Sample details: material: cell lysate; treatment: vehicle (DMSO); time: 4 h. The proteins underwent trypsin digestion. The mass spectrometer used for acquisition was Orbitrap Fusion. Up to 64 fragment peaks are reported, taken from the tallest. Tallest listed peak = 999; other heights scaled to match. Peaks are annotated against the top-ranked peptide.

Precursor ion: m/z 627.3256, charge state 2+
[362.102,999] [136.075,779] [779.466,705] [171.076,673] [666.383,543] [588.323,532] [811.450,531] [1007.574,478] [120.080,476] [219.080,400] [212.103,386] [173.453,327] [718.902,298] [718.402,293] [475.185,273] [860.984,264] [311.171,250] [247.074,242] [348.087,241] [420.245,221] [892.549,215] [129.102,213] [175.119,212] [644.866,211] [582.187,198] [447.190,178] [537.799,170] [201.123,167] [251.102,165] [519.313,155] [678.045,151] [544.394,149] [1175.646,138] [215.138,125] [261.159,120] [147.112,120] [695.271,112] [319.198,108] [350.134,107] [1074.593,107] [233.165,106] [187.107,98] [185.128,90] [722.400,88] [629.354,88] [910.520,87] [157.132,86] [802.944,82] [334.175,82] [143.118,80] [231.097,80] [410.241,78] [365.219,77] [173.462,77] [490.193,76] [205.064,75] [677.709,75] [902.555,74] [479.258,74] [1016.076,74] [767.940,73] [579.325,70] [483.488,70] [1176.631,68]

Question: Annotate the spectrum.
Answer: y(1)+ +K 147.11, y(3)+ +TA 319.20, y(4)+ +T 420.25, y(5)+ +V 519.31, y(6)+ +F 666.38, y(7)+ +I 779.47, y(8)+ +I 892.55, y(9)+ +D 1007.57, b(2)+ +(ac)-GM(ox) 247.07, b(3)+ +D 362.10, b(4)+ +I 475.19, y(1)-H2O+ 129.10, y(2)-NH3+ 201.12, a(2)+ 219.08, a(4)+ 447.19, imm. F 120.08

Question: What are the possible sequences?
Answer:
#1 (ac)-GM(ox)DIIFVTTAK (probable, 90%)

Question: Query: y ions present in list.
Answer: y1, y3, y4, y5, y6, y7, y8 and y9.

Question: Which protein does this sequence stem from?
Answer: Large ribosomal subunit protein uL5 (rplE, A0A3E2V9M2, Enterocloster citroniae), residues 151 to 161 (shared; other genes: 1).

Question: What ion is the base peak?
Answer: The signal at m/z 362.102 is annotated b(3)+: the first 3 residues (GMD), charge 1+.